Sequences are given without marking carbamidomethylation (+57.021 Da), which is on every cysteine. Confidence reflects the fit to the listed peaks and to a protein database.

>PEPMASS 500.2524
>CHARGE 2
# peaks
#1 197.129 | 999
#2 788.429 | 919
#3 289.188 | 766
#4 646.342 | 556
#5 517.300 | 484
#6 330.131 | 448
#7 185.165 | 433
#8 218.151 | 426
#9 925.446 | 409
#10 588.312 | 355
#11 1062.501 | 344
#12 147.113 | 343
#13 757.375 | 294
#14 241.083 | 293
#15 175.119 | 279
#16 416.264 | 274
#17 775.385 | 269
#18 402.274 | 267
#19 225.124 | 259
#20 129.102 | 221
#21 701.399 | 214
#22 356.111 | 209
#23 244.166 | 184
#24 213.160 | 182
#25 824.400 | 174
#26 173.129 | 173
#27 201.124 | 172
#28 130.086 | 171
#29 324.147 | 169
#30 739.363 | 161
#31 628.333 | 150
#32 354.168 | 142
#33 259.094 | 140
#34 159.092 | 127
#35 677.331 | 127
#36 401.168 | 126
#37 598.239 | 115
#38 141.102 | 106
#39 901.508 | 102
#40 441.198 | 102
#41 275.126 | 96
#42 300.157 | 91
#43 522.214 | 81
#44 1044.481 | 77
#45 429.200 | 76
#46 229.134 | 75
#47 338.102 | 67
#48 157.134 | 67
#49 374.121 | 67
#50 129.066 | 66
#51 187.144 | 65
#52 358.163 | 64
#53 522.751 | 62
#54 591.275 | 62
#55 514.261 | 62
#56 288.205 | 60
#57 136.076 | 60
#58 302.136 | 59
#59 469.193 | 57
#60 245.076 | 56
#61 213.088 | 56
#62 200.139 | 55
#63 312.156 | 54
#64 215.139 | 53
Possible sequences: {"(pyro)-QLEEDIAAK": "99%"}
Formula: C43H70N10O17
Neutral mass: 998.490 Da
Order not shown by the fragments: Q1-L2
Ions assigned: 129.102 [y1-H2O]; 130.086 [y1-NH3]; 147.113 [y1]; 197.129 [a2]; 200.139 [y2-H2O]; 201.124 [y2-NH3]; 218.151 [y2]; 225.124 [b2]; 241.083 [internal EE-H2O]; 245.076 [internal ED]; 259.094 [internal EE]; 289.188 [y3]; 300.157 [internal DIA]; 354.168 [b3]; 356.111 [internal EED-H2O]; 358.163 [internal EDI]; 374.121 [internal EED]; 402.274 [y4]; 429.200 [internal EDIA]; 517.300 [y5]; 598.239 [b5]; 628.333 [y6-H2O]; 646.342 [y6]; 757.375 [y7-H2O]; 775.385 [y7]

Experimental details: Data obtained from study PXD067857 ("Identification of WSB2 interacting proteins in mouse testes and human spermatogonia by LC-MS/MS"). Organisms in this study: Homo sapiens and Mus musculus. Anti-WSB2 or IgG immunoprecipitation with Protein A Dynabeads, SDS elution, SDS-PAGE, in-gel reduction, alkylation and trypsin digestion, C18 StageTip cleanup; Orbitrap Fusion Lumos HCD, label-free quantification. Conditions of this sample: material: testis lysate; treatment: anti-WSB2 pull-down. The enzyme used for digestion was trypsin. Data acquired on Orbitrap Fusion Lumos. Where isotope peaks gave a fragment's charge, it was converted to its singly charged m/z.